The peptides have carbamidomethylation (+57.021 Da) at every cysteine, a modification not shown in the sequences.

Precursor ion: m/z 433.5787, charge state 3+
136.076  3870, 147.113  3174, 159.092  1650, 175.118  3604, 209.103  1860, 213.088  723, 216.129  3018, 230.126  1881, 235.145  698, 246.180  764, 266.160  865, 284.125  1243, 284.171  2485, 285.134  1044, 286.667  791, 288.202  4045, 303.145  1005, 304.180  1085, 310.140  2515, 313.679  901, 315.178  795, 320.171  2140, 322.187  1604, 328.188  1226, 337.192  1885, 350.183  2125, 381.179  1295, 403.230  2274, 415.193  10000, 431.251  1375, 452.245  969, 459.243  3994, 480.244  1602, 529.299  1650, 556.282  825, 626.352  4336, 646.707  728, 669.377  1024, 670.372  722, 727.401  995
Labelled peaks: y1 (147.113), b2 (209.103), b4^2+ (230.126), y2 (246.180), int. PDA (284.125), b5^2+ (286.667), b3-H2O (304.180), int. PPD (310.140), y6^2+ (313.679), b3 (322.187), b6-H2O^2+ (328.188), b6^2+ (337.192), int. PPDA (381.179), a4 (431.251), b4 (459.243), int. PPDAV (480.244), y5 (529.299), y6 (626.352), y7 (727.401)
Proposed peptides:
* HALHLTPPDAVK - 99%
PTMs: none | Monoisotopic mass: 1297.7143 Da | Bonds covered: 8 of 11 | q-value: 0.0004 | Protein: Uracil-DNA glycosylase (ung, Q1LIH1) | Protein positions: 71-82 | Species: Cupriavidus metallidurans | Observed mass: 1297.714 Da | Termini: one end was not made by the enzyme

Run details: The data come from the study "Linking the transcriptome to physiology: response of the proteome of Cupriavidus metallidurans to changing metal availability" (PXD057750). The sample was obtained from Cupriavidus metallidurans CH34. The sample: medium: Tris-buffered mineral salt medium with sodium gluconate. The peptides come from proteins digested with trypsin. Measured on Orbitrap Exploris 480 (HCD).